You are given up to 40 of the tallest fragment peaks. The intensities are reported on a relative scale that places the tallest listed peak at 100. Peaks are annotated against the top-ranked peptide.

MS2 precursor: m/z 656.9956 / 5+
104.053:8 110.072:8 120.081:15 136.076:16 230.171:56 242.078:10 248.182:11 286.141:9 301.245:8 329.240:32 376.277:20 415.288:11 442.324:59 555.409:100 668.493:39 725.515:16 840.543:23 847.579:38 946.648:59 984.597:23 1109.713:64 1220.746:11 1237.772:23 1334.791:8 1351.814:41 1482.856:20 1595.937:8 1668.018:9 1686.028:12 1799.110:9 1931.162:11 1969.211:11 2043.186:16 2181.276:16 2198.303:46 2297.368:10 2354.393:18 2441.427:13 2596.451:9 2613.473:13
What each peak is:
- y1+ +K[+229.1629], 376.277
- y3+ +NK[+229.1629], 847.579
- y4+ +V, 946.648
- y5+ +Y, 1109.713
- y6+ +Q, 1237.772
- y7+ +N, 1351.814
- y8+ +M, 1482.856
- y9+ +L, 1595.937
- y13+, 2198.303
- y14+ +V, 2297.368
- y15+ +G, 2354.393
- y16+ +S, 2441.427
- y18+ +GD, 2613.473
- b1+ +[+229.1629]-V, 329.240
- b2+ +I, 442.324
- b3+ +I, 555.409
- b4+ +L, 668.493
- b5+ +G, 725.515
- b6+ +D, 840.543
- b8+ +SG, 984.597
- b13+, 1686.028
- b14+ +L, 1799.110
- y6-NH3+, 1220.746
- y7-NH3+, 1334.791
- y13-NH3+, 2181.276
- y18-NH3+, 2596.451
- b13-H2O+, 1668.018
- a1+, 301.245
- internal-LGD, 286.141
- internal-GK[+229.1629], 415.288
- imm(M), 104.053
- imm(Y), 136.076
- intact tag, 230.171
Proposed sequence: [+229.1629]-VIILGDSGVGK[+229.1629]TSLMNQYVNK[+229.1629]K[+229.1629]
Reliability: very strong
Calculated mass: 3279.9400 Da | Explained intensity: 91% | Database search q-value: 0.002 | Precursor neutral mass: 3279.942 Da

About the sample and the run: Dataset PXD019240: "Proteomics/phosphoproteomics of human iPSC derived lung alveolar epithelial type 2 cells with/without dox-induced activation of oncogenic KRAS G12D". The specimen is from Homo sapiens. Sample conditions: strain: iPSC line with NKX2-1 GFP and SFTPC tdTomato reporters; material: iPSC-derived alveolar epithelial type 2 cells; genotype: doxycycline-inducible KRAS G12D in AAVS1; extract: whole proteome; tmt mix: doxycycline vs vehicle. For digestion, trypsin was used. What were the spectra measured on? Q Exactive HF-X. Where isotope peaks gave a fragment's charge, it was converted to its singly charged m/z.